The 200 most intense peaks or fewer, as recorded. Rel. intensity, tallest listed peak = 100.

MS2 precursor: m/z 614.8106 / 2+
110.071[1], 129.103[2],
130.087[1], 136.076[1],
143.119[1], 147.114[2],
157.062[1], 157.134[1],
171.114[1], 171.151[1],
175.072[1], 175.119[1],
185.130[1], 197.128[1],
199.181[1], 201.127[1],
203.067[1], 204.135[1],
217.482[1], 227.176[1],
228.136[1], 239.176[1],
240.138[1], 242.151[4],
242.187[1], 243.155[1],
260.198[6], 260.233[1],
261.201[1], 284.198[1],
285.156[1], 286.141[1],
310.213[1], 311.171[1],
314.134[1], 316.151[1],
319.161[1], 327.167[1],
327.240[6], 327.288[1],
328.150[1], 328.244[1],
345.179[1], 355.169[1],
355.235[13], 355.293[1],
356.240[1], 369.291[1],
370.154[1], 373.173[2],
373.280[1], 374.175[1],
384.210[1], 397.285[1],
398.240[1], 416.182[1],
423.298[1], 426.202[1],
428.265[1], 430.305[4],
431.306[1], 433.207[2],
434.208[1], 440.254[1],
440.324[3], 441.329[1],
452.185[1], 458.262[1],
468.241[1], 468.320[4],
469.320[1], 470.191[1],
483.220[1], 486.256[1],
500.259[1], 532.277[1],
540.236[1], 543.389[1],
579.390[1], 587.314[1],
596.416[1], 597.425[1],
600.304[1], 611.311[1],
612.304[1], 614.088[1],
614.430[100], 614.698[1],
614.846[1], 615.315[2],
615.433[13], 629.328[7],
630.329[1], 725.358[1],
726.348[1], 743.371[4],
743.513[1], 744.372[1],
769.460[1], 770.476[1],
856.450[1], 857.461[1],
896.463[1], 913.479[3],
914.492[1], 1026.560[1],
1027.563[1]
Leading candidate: SDLGLNPVNDGK, probability 90%
Calculated mass: 1227.6095 Da | Precursor mass error: -2.3 ppm | Matched intensity: 17% | Bonds covered: 10 of 11 | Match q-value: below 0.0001 | Organism: Nitratidesulfovibrio vulgaris | Precursor neutral mass: 1227.607 Da | Residues the ladder does not order: S1-D2
Fragment annotation: 129.103 -> y(1)-H2O, 130.087 -> y(1)-NH3, 147.114 -> y(1), 175.072 -> a(2), 203.067 -> b(2), 204.135 -> y(2), 284.198 -> int. LGL, 285.156 -> int. GLN, 286.141 -> int. DLG, 311.171 -> int. NPV, 316.151 -> b(3), 319.161 -> y(3), 345.179 -> a(4), 373.173 -> b(4), 374.175 -> b(4) isotope, 398.240 -> int. LGLN, 416.182 -> y(4)-NH3, 426.202 -> int. PVND, 433.207 -> y(4), 434.208 -> y(4) isotope, 458.262 -> a(5), 483.220 -> int. PVNDG, 486.256 -> b(5), 532.277 -> y(5), 600.304 -> b(6), 611.311 -> y(6)-H2O, 612.304 -> y(6)-NH3, 629.328 -> y(6), 630.329 -> y(6) isotope, 725.358 -> y(7)-H2O, 726.348 -> y(7)-NH3, 743.371 -> y(7), 744.372 -> y(7) isotope, 856.450 -> y(8), 857.461 -> y(8) isotope, 913.479 -> y(9), 1026.560 -> y(10), 1027.563 -> y(10) isotope

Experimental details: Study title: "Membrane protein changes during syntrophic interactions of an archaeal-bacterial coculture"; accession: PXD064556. Organisms in this study: Nitratidesulfovibrio vulgaris str. Hildenborough and Methanococcus maripaludis S2. Sample details: material: whole cells; medium: CCMA medium, anaerobic, 37 °C; time: stationary phase. Digestion of the proteins employed trypsin. Spectra were acquired by HCD fragmentation; the instrument was Orbitrap Exploris 480.